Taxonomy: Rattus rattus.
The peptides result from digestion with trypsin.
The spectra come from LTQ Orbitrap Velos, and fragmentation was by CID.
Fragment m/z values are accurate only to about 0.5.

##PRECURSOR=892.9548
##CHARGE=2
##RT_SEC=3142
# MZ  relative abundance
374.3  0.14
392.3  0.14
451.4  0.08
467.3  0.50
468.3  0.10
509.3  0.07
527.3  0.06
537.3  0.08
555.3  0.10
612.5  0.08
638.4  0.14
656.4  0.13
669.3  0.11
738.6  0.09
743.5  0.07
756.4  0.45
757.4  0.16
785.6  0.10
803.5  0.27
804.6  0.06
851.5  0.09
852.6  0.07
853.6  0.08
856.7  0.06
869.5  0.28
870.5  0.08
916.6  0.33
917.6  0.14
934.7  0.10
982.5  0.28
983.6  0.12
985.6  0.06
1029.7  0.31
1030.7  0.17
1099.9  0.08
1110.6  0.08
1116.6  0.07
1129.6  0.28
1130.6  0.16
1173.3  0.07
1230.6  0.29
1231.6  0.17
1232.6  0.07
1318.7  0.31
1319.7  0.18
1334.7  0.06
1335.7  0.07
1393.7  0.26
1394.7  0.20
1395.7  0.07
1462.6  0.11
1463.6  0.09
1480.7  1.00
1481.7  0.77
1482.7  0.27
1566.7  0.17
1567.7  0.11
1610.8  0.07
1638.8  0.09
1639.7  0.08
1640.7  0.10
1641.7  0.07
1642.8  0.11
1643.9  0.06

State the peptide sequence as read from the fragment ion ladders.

The neutral mass calculated from the precursor m/z 892.9548 and charge 2+ is 1783.895 Da.

y ladder as read from the C-terminus, with water plus a proton (19.018) as the base:
y 467.3: +448.3 = a gap, not read here
y 669.3: +202.0 = a gap that may be A + M, or D + S, or T + T (this step gives no order)
y 756.4: +87.1 = S
y 869.5: +113.1 = L/I
y 982.5: +113.0 = L/I
y 1129.6: +147.1 = F
y 1230.6: +101.0 = T
y 1393.7: +163.1 = Y
MH+ - last y ion: 391.2 = S with the terminal +304.21

b ladder (N-terminus first), start = proton (1.007):
b1 392.3: +391.3 = S with the terminal +304.21
b2 555.3: +163.0 = Y
b3 656.4: +101.1 = T
b4 803.5: +147.1 = F
b5 916.6: +113.1 = L/I
b6 1029.7: +113.1 = L/I
b7 1116.6: +86.9 = S
b9 1318.7: +202.1 = a gap that may be A + M, or D + S, or T + T (this step gives no order)
b11 1610.8: +292.1 = a gap that may be E + Y (this step gives no order)
Going from the last b ion to the whole peptide (MH+ minus water): 156.1 = R

From these steps alone: (+304.21)-SYTFLLS<gap 202.1><gap 292.1>R. Read L as L or I.

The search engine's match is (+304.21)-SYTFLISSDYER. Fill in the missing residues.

The gap of 202.1 is SD, calculated 202.059.
The gap of 292.1 is YE, calculated 292.106.
Calculated mass 1783.894 Da; observed 1783.895 Da.

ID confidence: 99%
Fragment matches: y3 (467.3), y6 (756.4), b5 (916.6), b9 (1318.7), b6 (1029.7), y10 (1230.6), y8 (982.5), y9 (1129.6), y7 (869.5), b4 (803.5), y11 (1393.7), y11 isotope (1394.7), b9 isotope (1319.7), y10 isotope (1231.6), b6 isotope (1030.7), y6 isotope (757.4), y9 isotope (1130.6), b1 (392.3), b3-H2O (638.4), b5 isotope (917.6), b3 (656.4), y8 isotope (983.6), y5 (669.3), b2 (555.3), y3 isotope (468.3), b4-H2O (785.6), y7-H2O (851.5), y7 isotope (870.5), b2-H2O (537.3), b7 (1116.6), b11 (1610.8), b4 isotope (804.6), a2 (527.3)